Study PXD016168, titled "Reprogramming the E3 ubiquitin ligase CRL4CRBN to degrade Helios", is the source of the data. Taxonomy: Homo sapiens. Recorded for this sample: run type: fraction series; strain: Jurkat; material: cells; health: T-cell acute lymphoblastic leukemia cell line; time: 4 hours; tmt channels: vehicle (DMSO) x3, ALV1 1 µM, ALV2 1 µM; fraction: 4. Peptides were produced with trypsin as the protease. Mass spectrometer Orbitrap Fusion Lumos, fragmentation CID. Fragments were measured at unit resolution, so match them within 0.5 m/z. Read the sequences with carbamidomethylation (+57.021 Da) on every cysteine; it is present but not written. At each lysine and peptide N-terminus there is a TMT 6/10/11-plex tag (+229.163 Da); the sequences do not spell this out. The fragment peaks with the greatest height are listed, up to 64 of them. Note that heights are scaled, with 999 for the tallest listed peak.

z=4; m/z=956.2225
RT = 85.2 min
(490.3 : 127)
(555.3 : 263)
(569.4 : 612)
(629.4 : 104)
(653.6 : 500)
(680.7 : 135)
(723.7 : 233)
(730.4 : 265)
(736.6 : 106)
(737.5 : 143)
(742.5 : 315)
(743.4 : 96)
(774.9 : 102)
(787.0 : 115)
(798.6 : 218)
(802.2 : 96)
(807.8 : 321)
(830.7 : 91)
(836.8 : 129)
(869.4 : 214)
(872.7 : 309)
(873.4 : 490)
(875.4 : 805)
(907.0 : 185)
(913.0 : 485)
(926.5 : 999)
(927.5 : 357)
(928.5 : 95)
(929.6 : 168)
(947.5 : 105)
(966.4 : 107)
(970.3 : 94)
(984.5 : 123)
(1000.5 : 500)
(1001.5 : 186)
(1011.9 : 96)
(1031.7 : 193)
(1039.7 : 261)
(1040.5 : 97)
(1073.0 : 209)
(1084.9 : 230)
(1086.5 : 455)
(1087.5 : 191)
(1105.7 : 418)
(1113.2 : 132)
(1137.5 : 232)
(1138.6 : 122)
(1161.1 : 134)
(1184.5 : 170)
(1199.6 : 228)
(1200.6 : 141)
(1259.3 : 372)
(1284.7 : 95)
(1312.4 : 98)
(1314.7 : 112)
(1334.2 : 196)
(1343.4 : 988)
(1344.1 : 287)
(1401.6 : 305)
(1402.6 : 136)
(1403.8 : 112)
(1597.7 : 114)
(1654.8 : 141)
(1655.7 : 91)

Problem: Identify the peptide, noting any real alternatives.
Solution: AAWGQEGAHPAPGLGDGHTQGPVSDLCPVTSAQAPR - 99%

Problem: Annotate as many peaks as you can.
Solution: {"b9++": 569.4, "y6": 629.4, "b11++": 653.6, "y7 or b13++": 730.4, "b21+++": 742.5, "b22+++": 774.9, "b14++": 787.0, "b23+++ or y24+++": 807.8, "b16++": 873.4, "b25+++": 875.4, "b26+++": 913.0, "y9": 926.5, "y9 iso1": 927.5, "b27+++": 966.4, "b18++": 970.3, "b8": 1000.5, "b8 iso1": 1001.5, "y20++": 1039.7, "b20++": 1084.9, "y10": 1086.5, "y10 iso1": 1087.5, "b21++": 1113.2, "b9": 1137.5, "b9 iso1": 1138.6, "b34+++": 1184.5, "y11": 1199.6, "y11 iso1": 1200.6, "y25++": 1259.3, "b25++": 1312.4, "y12": 1314.7, "y27-H2O++": 1334.2, "y27++": 1343.4, "y13": 1401.6, "y15 or b30++": 1597.7, "y16": 1654.8, "y16 iso1": 1655.7}